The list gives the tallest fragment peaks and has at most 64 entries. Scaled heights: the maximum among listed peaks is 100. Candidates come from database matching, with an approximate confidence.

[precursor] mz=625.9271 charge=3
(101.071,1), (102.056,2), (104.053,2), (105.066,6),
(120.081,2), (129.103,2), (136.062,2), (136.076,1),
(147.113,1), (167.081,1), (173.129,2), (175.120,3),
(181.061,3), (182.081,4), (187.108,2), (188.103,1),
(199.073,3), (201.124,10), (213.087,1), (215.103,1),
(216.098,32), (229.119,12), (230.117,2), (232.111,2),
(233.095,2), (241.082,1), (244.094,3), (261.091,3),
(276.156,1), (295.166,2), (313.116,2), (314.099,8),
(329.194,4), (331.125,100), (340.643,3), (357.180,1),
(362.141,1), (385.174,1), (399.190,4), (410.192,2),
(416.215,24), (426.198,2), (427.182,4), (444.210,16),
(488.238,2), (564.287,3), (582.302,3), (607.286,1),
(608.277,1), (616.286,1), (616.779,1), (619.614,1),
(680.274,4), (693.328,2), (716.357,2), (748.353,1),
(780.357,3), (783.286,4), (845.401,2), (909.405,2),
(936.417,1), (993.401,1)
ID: EAHSDENPSESELM(+15.99)ER
How sure: fairly high, 90%
Molecular formula: C73H114N22O34S
Mass error: +0.3 ppm
Bond coverage: 6 of 15
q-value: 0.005
Order taken from the database: E1-N7, P8-S9, L13-E15
Annotated peaks:
a(1): 102.056
M immonium: 104.053
y(1): 175.120
y(4): 564.287
y(5): 693.328
y(6)-CH4SO: 716.357
y(6): 780.357
b(7): 783.286
y(7)-CH4SO: 845.401
y(7): 909.405

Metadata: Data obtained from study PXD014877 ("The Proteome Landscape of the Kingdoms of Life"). Digest: trypsin. Tandem mass spectra were obtained on Q Exactive by means of HCD fragmentation.